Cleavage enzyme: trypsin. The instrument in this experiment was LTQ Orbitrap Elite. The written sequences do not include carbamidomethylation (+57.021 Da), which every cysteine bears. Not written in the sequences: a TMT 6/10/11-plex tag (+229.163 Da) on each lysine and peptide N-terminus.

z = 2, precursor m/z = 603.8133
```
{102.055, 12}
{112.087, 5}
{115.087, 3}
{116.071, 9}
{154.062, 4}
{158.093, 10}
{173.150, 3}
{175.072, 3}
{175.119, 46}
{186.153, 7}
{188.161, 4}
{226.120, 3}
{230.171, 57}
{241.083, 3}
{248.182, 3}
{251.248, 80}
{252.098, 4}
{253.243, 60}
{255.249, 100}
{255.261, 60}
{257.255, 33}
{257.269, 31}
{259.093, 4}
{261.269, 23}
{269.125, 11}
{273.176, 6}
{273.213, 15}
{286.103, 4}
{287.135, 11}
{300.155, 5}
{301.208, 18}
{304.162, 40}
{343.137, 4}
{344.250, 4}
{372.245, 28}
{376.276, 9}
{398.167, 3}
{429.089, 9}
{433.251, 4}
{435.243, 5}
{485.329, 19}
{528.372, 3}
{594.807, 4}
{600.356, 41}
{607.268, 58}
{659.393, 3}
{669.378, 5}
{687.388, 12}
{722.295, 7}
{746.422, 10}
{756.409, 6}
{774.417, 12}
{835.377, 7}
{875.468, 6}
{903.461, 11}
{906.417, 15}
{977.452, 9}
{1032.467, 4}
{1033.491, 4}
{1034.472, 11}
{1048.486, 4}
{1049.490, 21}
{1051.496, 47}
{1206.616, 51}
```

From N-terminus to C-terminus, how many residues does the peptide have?
It has 9 residues.

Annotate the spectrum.
175.119 y1 | 304.162 y2 | 607.268 y5 | 722.295 y6 | 835.377 y7 | 906.417 y8 | 301.208 b1 | 372.245 b2 | 485.329 b3 | 600.356 b4 | 687.388 b5 | 774.417 b6 | 903.461 b7 | 158.093 y1-17 | 287.135 y2-17 | 669.378 b5-18 | 756.409 b6-18 | 273.213 a1 | 344.250 a2 | 659.393 a5 | 746.422 a6 | 875.468 a7 | 594.807 prec-18(2+) | 1206.616 prec | 300.155 int ALD | 102.055 imm E | 112.087 imm R-17 | 230.171 whole tag

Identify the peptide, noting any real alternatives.
AALDSSEER
P(correct): 99%
Other candidates: nothing close

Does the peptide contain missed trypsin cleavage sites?
It has none.